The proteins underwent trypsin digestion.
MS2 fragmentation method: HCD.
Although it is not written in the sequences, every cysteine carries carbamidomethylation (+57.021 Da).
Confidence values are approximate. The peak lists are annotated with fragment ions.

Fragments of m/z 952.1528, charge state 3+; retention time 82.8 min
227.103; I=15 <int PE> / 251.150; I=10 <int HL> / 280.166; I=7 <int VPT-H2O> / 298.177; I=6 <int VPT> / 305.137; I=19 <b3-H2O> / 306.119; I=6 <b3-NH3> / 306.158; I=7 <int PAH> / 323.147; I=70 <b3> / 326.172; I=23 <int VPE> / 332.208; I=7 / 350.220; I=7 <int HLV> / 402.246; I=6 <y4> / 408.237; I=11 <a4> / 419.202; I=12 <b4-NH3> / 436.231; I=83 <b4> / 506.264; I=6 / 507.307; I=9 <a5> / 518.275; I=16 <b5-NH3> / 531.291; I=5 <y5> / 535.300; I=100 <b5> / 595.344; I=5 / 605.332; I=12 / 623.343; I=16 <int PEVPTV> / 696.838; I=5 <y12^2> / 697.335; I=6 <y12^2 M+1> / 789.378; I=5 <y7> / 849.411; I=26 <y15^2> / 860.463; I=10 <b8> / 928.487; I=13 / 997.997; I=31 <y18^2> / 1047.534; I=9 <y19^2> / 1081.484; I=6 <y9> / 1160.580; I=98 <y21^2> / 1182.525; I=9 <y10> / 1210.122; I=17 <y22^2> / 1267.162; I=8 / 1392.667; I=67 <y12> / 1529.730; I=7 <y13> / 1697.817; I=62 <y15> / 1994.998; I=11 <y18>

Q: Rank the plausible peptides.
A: ANHLVPEVPTVPAHPLTYEEEEVAGR
Probability: 98%

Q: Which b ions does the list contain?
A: b3, b4, b5 and b8.

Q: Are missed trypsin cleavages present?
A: No missed sites.

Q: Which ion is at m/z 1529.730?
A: mz=1529.730; ion=y13; description=the last 13 residues (HPLTYEEEEVAGR), charge 1+